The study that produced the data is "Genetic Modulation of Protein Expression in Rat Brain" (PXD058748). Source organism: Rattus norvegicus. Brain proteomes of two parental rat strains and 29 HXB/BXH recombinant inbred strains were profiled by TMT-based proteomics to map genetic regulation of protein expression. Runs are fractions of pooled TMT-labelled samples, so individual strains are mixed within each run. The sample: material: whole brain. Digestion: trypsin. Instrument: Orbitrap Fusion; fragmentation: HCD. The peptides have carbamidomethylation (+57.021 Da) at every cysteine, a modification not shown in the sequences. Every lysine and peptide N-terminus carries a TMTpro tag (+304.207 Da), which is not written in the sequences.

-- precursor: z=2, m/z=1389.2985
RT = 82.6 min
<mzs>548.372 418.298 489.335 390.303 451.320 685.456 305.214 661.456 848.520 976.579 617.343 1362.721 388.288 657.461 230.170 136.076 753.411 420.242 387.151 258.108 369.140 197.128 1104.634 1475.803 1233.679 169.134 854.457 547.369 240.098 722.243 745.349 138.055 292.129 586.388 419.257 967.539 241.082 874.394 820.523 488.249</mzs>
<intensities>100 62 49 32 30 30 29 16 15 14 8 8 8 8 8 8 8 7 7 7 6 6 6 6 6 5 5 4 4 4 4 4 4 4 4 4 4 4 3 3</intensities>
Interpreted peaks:
451.320 → y1
548.372 → y2
661.456 → y3
418.298 → b1
489.335 → b2
586.388 → b3
685.456 → b4
848.520 → b5
976.579 → b6
1104.634 → b7
1233.679 → b8
1362.721 → b9
1475.803 → b10
390.303 → a1
657.461 → a4
820.523 → a5
169.134 → PV-CO internal
197.128 → PV internal
240.098 → QE-H2O internal
258.108 → QE internal
292.129 → YQ internal
369.140 → QEE-H2O internal
387.151 → QEE internal
488.249 → PVYQ internal
745.349 → PVYQQE internal
136.076 → imm Y
305.214 → intact tag
Call: IAPVYQQEEIAEGAVTILPK
Confidence: 99%
Close rivals: -
Chemical formula: C115[13C]14H211N25[15N]4O37
Intensity explained: 87%
Backbone bonds with an ion: 13 of 19
Organism: Rattus norvegicus
Residues the ladder does not order: A11-I17